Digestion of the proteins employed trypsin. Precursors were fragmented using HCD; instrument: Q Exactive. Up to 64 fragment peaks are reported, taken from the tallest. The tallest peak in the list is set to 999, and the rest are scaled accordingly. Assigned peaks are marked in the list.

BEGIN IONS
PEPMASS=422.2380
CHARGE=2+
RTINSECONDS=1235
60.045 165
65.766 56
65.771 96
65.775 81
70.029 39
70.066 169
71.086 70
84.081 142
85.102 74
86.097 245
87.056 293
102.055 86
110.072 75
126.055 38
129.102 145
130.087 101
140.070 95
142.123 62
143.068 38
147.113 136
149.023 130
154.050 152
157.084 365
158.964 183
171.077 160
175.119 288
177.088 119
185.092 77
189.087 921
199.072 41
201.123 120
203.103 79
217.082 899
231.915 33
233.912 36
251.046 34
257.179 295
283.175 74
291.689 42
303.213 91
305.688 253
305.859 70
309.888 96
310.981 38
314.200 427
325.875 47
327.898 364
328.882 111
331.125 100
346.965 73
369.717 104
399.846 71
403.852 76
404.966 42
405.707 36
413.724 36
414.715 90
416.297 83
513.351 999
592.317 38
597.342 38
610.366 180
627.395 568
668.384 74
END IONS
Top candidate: no reliable match
Precursor neutral mass: 842.461 Da